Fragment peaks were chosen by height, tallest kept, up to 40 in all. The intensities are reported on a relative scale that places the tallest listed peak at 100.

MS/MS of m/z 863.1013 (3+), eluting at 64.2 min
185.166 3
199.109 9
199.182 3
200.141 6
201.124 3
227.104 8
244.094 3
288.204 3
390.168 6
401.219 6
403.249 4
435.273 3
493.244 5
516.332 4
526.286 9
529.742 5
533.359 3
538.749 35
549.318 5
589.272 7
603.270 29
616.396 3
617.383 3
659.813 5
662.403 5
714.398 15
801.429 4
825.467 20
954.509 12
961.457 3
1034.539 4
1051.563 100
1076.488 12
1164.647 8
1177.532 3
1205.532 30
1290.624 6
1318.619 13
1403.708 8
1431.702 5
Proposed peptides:
#1 RVFIM[+15.9949]DNC[+57.0215]EELIPEYLNFIR, probability 99%
Share of listed intensity explained: 51%; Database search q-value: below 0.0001; Source protein: Heat shock protein HSP 90-alpha (HSP90AA1, P07900); Measured neutral mass: 2586.282 Da; Order taken from the database: R1-F3, M5-L11, I19-R20
Peak labels: 1051.563 y8 | 825.467 y6 | 714.398 b6-CH4SO | 954.509 y7 | 526.286 y8++ | 199.109 PE-CO internal | 227.104 PE internal | 1164.647 y9 | 390.168 PEY internal | 662.403 y5 | 549.318 y4 | 403.249 b3 | 516.332 b4 | 1034.539 y8-NH3 | 288.204 y2 | 435.273 y3

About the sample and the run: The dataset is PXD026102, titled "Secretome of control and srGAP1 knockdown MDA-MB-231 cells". The sample originates from Homo sapiens. Experimental condition: strain: MDA-MB-231; material: conditioned medium (secretome); health: breast cancer; time: 48 h conditioning. Digest: trypsin. Analysis was carried out on Q Exactive HF.